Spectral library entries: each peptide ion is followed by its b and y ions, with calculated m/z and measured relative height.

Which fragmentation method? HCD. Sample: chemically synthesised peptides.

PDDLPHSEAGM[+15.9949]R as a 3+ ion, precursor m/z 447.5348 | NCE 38
<328.114, 100> [b(3)], <666.288, 75> [y(6)], <175.119, 69> [y(1)], <402.177, 68> [y(7)²⁺], <450.703, 51> [y(8)²⁺]
<213.087, 48> [b(2)], <441.198, 44> [b(4)], <538.251, 34> [b(5)], <450.213, 29> [y(4)], <579.255, 25> [y(5)]
<900.399, 20> [y(8)], <803.346, 18> [y(7)], <379.176, 14> [y(3)]

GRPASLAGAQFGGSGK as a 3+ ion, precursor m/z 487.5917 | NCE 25
<552.278, 100> [y(6)], <582.336, 71> [b(6)], <808.395, 69> [y(9)], <405.209, 64> [y(5)], <710.394, 58> [b(8)]
<680.336, 55> [y(7)], <653.373, 50> [b(7)], <327.190, 39> [b(7)²⁺], <391.219, 36> [b(9)²⁺], <355.701, 33> [b(8)²⁺]
<781.432, 28> [b(9)], <469.252, 25> [b(5)], <751.373, 18> [y(8)], <879.432, 17> [y(10)], <455.249, 17> [b(10)²⁺]
<340.672, 16> [y(7)²⁺], <909.490, 14> [b(10)], <291.672, 14> [b(6)²⁺], <440.220, 12> [y(10)²⁺], <624.323, 11> [y(14)²⁺]
<528.783, 11> [b(11)²⁺], <575.796, 9> [y(13)²⁺], <348.188, 8> [y(4)], <404.701, 8> [y(9)²⁺], <147.113, 7> [y(1)]
<382.220, 7> [b(4)], <204.134, 7> [y(2)], <376.190, 5> [y(8)²⁺], <276.642, 5> [y(6)²⁺], <291.166, 3> [y(3)]
<214.130, 2> [b(2)]

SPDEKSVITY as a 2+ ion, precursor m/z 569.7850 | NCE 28
<283.129, 100> [y(2)], <182.081, 59> [y(1)], <856.441, 50> [b(8)], <743.357, 22> [b(7)], <526.269, 17> [y(9)²⁺]
<957.489, 16> [b(9)], <479.248, 14> [b(9)²⁺], <557.257, 10> [b(5)], <429.162, 9> [b(4)], <954.478, 9> [y(8)]
<185.092, 9> [b(2)], <300.119, 6> [b(3)], <644.289, 5> [b(6)], <839.451, 5> [y(7)], <428.724, 4> [b(8)²⁺]
<710.408, 3> [y(6)], <396.213, 2> [y(3)], <372.182, 2> [b(7)²⁺], <1051.531, 1> [y(9)], <582.313, 1> [y(5)]

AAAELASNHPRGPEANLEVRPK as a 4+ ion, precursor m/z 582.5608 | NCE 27
<729.054, 100> [y(20)³⁺], <662.361, 87> [y(18)³⁺], <624.666, 84> [y(17)³⁺], <143.081, 53> [b(2)], <705.375, 44> [y(19)³⁺]
<600.987, 29> [y(16)³⁺], <214.119, 22> [b(3)], <731.910, 16> [y(13)²⁺], <793.887, 15> [b(16)²⁺], <628.378, 15> [y(5)]
<499.335, 14> [y(4)], <343.161, 14> [b(4)], <752.733, 14> [y(21)³⁺], <567.289, 9> [b(17)³⁺], <147.113, 8> [y(1)]
<695.359, 7> [b(20)³⁺], <456.245, 7> [b(5)], <428.256, 7> [y(7)²⁺], <900.977, 6> [y(16)²⁺], <571.976, 6> [y(15)³⁺]
<244.166, 5> [y(2)], <527.282, 5> [b(6)], <728.357, 5> [b(8)], <371.235, 4> [y(6)²⁺], <488.276, 4> [y(13)³⁺]
<936.495, 4> [y(17)²⁺], <736.866, 4> [b(15)²⁺], <533.962, 3> [y(14)³⁺], <701.347, 3> [b(14)²⁺], <850.429, 3> [b(17)²⁺]
<741.462, 3> [y(6)], <314.692, 2> [y(5)²⁺], <250.171, 2> [y(4)²⁺]

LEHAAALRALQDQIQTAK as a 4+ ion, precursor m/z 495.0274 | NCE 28
<447.256, 100> [y(4)], <560.340, 100> [y(5)], <523.809, 92> [b(10)²⁺], <645.352, 90> [b(12)²⁺], <587.838, 72> [b(11)²⁺]
<709.381, 72> [b(13)²⁺], <467.267, 54> [b(9)²⁺], <319.198, 46> [y(3)], <380.193, 32> [b(3)], <147.113, 23> [y(1)]
<451.230, 19> [b(4)], <218.150, 19> [y(2)], <803.426, 18> [y(7)], <522.267, 17> [b(5)], <431.748, 17> [b(8)²⁺]
<593.304, 16> [b(6)], <430.570, 14> [b(12)³⁺], <392.228, 12> [b(11)³⁺], <688.399, 12> [y(6)], <533.306, 10> [y(15)³⁺]
<280.674, 9> [y(5)²⁺], <1046.611, 8> [b(10)], <636.357, 8> [y(11)²⁺], <728.418, 7> [y(13)²⁺], <578.992, 6> [y(16)³⁺]
<706.388, 6> [b(7)], <933.526, 6> [b(9)], <243.134, 6> [b(2)], <692.899, 5> [y(12)²⁺], <622.006, 4> [y(17)³⁺]
<799.455, 4> [y(15)²⁺], <311.847, 4> [b(9)³⁺], <765.923, 4> [b(14)²⁺], <349.542, 4> [b(10)³⁺], <224.132, 4> [y(4)²⁺]
<1289.696, 4> [b(12)], <763.936, 4> [y(14)²⁺], <862.489, 3> [b(8)], <610.999, 3> [b(17)³⁺], <424.574, 3> [y(11)³⁺]
<261.637, 2> [b(5)²⁺], <344.703, 1> [y(6)²⁺], <402.217, 1> [y(7)²⁺], <297.156, 1> [b(6)²⁺], <226.119, 1> [b(4)²⁺]

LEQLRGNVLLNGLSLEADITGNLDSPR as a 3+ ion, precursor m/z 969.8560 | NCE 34
<359.204, 100> [y(3)], <175.119, 80> [y(1)], <859.427, 71> [y(8)], <1023.595, 64> [b(9)], <1136.679, 55> [b(10)]
<758.379, 52> [y(7)], <1287.618, 40> [y(12)], <512.301, 40> [b(9)²⁺], <710.917, 35> [b(13)²⁺], <243.134, 34> [b(2)]
<272.172, 31> [y(2)], <1420.827, 24> [b(13)], <1250.722, 22> [b(11)], <568.843, 19> [b(10)²⁺], <910.510, 18> [b(8)]
<640.378, 17> [b(5)], <972.511, 17> [y(9)], <474.231, 15> [y(4)], <587.315, 14> [y(5)], <455.759, 11> [b(8)²⁺]

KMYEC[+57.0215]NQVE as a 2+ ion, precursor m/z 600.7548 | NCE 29
<954.381, 100> [b(7)], <148.060, 81> [y(1)], <477.694, 68> [b(7)²⁺], <413.665, 45> [b(6)²⁺], <247.129, 45> [y(2)]
<552.249, 30> [b(4)], <1053.449, 26> [b(8)], <826.322, 25> [b(6)], <423.206, 24> [b(3)], <712.279, 22> [b(5)]
<260.143, 13> [b(2)], <527.228, 9> [b(8)²⁺], <356.643, 5> [b(5)²⁺], <489.230, 2> [y(4)], <649.261, 2> [y(5)]
<375.187, 2> [y(3)], <778.304, 1> [y(6)], <941.367, 1> [y(7)]

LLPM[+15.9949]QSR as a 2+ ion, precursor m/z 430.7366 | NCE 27
<317.652, 100> [y(5)²⁺], <634.298, 55> [y(5)], <227.175, 10> [b(2)], <537.245, 4> [y(4)], <390.210, 4> [y(3)]
<374.195, 3> [y(6)²⁺], <262.151, 1> [y(2)], <175.119, 1> [y(1)], <747.382, 1> [y(6)], <269.126, 1> [y(4)²⁺]

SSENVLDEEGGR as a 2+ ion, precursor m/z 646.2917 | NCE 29
<775.358, 100> [y(7)], <662.274, 50> [y(6)], <988.469, 23> [y(9)], <874.427, 20> [y(8)], <547.247, 19> [y(5)]
<517.225, 16> [b(5)], <418.157, 12> [b(4)], <289.162, 9> [y(3)], <175.071, 7> [b(2)], <418.204, 7> [y(4)]
<1117.512, 6> [y(10)], <304.114, 4> [b(3)], <630.309, 2> [b(6)], <175.119, 2> [y(1)], <232.140, 1> [y(2)]

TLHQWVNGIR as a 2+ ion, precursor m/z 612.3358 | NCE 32
<505.270, 100> [y(8)²⁺], <872.474, 78> [y(7)], <744.415, 72> [y(6)], <352.198, 36> [b(3)], <1009.533, 22> [y(8)]
<558.336, 21> [y(5)], <459.267, 12> [y(4)], <175.119, 12> [y(1)], <480.257, 10> [b(4)], <561.812, 5> [y(9)²⁺]
<345.224, 5> [y(3)], <215.139, 4> [b(2)], <666.336, 3> [b(5)], <765.404, 2> [b(6)], <436.741, 2> [y(7)²⁺]
<936.469, 2> [b(8)], <288.203, 1> [y(2)], <1049.553, 1> [b(9)], <879.447, 1> [b(7)]

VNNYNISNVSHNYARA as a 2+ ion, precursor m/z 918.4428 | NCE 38
<1118.534, 100> [y(10)], <214.119, 59> [b(2)], <818.390, 56> [y(7)], <328.162, 40> [b(3)], <1345.661, 39> [y(12)]
<1231.618, 29> [y(11)], <1031.502, 28> [y(9)], <731.358, 24> [y(6)], <594.299, 21> [y(5)], <917.459, 21> [y(8)]
<480.257, 14> [y(4)], <317.193, 12> [y(3)], <246.156, 9> [y(2)], <491.225, 8> [b(4)], <1508.724, 7> [y(13)]
<673.334, 5> [y(12)²⁺], <559.771, 5> [y(10)²⁺], <605.268, 4> [b(5)], <1356.629, 4> [b(12)], <718.352, 3> [b(6)]
<1622.767, 2> [y(14)], <1242.586, 2> [b(11)], <459.233, 2> [y(8)²⁺]

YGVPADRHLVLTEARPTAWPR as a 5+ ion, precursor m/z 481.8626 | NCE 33
<592.812, 100> [y(10)²⁺], <649.354, 98> [y(11)²⁺], <696.048, 90> [y(18)³⁺], <477.767, 55> [y(8)²⁺], <542.288, 40> [y(9)²⁺]
<663.697, 27> [y(17)³⁺], <698.888, 25> [y(12)²⁺], <221.092, 24> [b(2)], <448.722, 22> [b(8)²⁺], <727.389, 21> [y(6)]
<505.264, 21> [b(9)²⁺], <272.172, 13> [y(2)], <175.119, 13> [y(1)], <896.437, 9> [b(8)], <601.676, 9> [y(15)³⁺]
<554.799, 8> [b(10)²⁺], <320.160, 6> [b(3)], <458.251, 5> [y(3)], <640.018, 4> [y(16)³⁺], <364.198, 3> [y(6)²⁺]
<337.179, 3> [b(9)³⁺], <630.336, 3> [y(5)], <442.248, 3> [y(7)²⁺], <823.960, 3> [y(14)²⁺], <299.484, 3> [b(8)³⁺]
<136.589, 1> [y(2)²⁺]

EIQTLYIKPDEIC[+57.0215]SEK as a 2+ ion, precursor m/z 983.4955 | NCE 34
<977.424, 100> [y(8)], <1105.519, 46> [y(9)], <1381.667, 33> [y(11)], <523.218, 29> [y(4)], <1218.604, 26> [y(10)]
<472.240, 19> [b(4)], <371.193, 18> [b(3)], <765.345, 14> [y(6)], <363.187, 14> [y(3)], <1494.751, 11> [y(12)]
<636.302, 11> [y(5)], <147.113, 9> [y(1)], <585.324, 8> [b(5)], <1595.799, 8> [y(13)], <243.134, 7> [b(2)]
<748.388, 6> [b(6)], <880.372, 6> [y(7)], <862.432, 5> [y(14)²⁺], <276.155, 4> [y(2)], <553.263, 3> [y(9)²⁺]
<798.403, 3> [y(13)²⁺], <861.472, 3> [b(7)], <918.974, 2> [y(15)²⁺], <747.879, 2> [y(12)²⁺]

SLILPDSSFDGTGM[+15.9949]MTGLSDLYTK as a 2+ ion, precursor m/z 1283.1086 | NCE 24
<1069.966, 100> [y(20)²⁺], <314.207, 72> [b(3)], <1126.509, 55> [y(21)²⁺], <427.292, 19> [b(4)], <1490.687, 15> [y(14)]
<201.123, 14> [b(2)], <1332.617, 12> [y(12)], <726.367, 12> [y(6)], <896.472, 11> [y(8)], <411.224, 9> [y(3)]
<248.160, 9> [y(2)], <1605.714, 6> [y(15)], <1839.814, 6> [y(17)], <1839.850, 6> [b(18)], <1183.051, 5> [y(22)²⁺]
<524.308, 5> [y(4)], <997.520, 5> [y(9)], <1075.531, 4> [b(10)], <1128.561, 4> [y(10)], <639.335, 4> [y(5)]
<1926.846, 4> [y(18)], <1926.882, 4> [b(19)], <1752.782, 3> [y(16)], <1233.600, 3> [b(12)], <960.504, 3> [b(9)]
<813.435, 2> [b(8)], <1433.665, 2> [y(13)], <839.451, 2> [y(7)], <1275.596, 2> [y(11)], <1568.697, 2> [b(15)]
<1669.745, 2> [b(16)]